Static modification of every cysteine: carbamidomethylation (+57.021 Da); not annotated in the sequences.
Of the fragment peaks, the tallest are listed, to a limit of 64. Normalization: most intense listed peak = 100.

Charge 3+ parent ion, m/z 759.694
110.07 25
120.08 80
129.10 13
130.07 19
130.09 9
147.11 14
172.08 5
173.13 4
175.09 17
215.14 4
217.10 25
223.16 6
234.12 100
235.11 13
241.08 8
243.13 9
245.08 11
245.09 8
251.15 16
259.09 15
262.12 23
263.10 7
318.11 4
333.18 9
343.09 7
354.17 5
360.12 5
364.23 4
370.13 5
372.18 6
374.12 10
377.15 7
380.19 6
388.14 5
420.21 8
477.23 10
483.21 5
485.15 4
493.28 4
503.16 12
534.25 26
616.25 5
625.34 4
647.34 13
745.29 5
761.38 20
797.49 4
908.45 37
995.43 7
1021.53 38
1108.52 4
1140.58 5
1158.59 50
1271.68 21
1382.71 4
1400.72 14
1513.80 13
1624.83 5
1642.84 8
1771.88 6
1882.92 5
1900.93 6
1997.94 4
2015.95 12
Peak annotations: 147.11 is y(1)+ +K, 333.18 is y(3)+ +GE, 420.21 is y(4)+ +S, 477.23 is y(5)+ +G, 534.25 is y(6)+ +G, 647.34 is y(7)+ +L, 761.38 is y(8)+ +N, 908.45 is y(9)+ +F, 1021.53 is y(10)+ +L, 1158.59 is y(11)+ +H, 1271.68 is y(12)+ +L, 1400.72 is y(13)+ +E, 1513.80 is y(14)+ +L, 1642.84 is y(15)+ +E, 1771.88 is y(16)+ +E, 1900.93 is y(17)+ +E, 2015.95 is y(18)+ +D, 262.12 is b(2)+ +NF, 377.15 is b(3)+ +D, 129.10 is y(1)-H2O+, 130.09 is y(1)-NH3+, 1140.58 is y(11)-H2O+, 1382.71 is y(13)-H2O+, 1624.83 is y(15)-H2O+, 1882.92 is y(17)-H2O+, 1997.94 is y(18)-H2O+, 245.09 is b(2)-NH3+, 360.12 is b(3)-NH3+, 234.12 is a(2)+, 215.14 is internal EL-CO, 223.16 is internal LH-CO, 235.11 is internal FD-CO, 241.08 is internal EE-H2O, 243.13 is internal EL, 245.08 is internal DE, 251.15 is internal LH, 259.09 is internal EE, 263.10 is internal FD, 354.17 is internal EEL-H2O, 364.23 is internal LHL, 370.13 is internal EEE-H2O, 372.18 is internal EEL, 374.12 is internal DEE, 380.19 is internal ELH, 388.14 is internal EEE, 493.28 is internal LELH, 503.16 is internal DEEE, 110.07 is imm(H), 120.08 is imm(F)
Best hit: NFDEEELELHLFNLGGSGEK, very high
Mods: none; Calculated monoisotopic mass: 2276.0597 Da; Matched intensity: 86%; Backbone bonds with an ion: 17 of 19; Measured neutral mass: 2276.060 Da

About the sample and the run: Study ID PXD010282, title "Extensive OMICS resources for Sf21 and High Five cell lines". Organisms in this study: Spodoptera frugiperda and Trichoplusia ni. Conditions of this sample: strain: Sf21; material: cells; extract: tryptic peptides, high pH reversed-phase prefractionated; method: MaxQuant Andromeda peak list, HCD FTMS. Protease: trypsin. Charge deconvolution was applied to those fragments whose charge was readable.